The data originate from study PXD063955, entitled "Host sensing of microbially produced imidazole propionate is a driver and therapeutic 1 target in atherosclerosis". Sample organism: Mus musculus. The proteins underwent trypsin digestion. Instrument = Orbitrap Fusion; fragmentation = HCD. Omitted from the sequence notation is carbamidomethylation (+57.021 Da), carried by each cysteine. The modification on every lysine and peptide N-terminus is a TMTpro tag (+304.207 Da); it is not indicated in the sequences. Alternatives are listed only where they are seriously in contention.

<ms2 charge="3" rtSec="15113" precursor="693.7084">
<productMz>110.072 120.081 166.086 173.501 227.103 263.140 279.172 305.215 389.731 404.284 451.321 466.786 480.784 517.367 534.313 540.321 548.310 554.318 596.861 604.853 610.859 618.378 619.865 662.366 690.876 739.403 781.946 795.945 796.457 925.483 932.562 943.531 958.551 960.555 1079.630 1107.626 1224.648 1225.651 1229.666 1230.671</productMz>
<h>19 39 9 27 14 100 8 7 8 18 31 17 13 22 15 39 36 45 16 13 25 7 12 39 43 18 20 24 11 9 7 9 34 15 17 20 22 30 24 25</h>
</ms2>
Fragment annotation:
| m/z | ion |
|---|---|
| 166.086 | y1 +F |
| 263.140 | y2 +P |
| 404.284 | b1 +V |
| 517.367 | b2 +I |
| 958.551 | b6 |
| 548.310 | b7++ +H |
| 604.853 | b8++ +L |
| 662.366 | b9++ +D |
| 690.876 | b10++ +G |
| 739.403 | b11++ +P |
| 795.945 | b12++ +L |
| 227.103 | int. PE |
| 110.072 | imm H |
| 120.081 | imm F |
| 305.215 | tag ion |
Sequence: VIPSQEHLDGPLPEPF
Assignment confidence: secure, 99%
Molecular formula: C90[13C]7H148N20[15N]2O28
Calculated monoisotopic mass: 2078.1009 Da
Precursor mass error: +1.2 ppm
Cleavages seen: 11 of 15
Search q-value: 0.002
Protein: Na(+)/H(+) exchange regulatory cofactor NHE-RF1 (Nherf1, P70441)
Organism: Mus musculus
Specificity: one end was not made by the enzyme
Order not shown by the fragments: P3-E6, P13-E14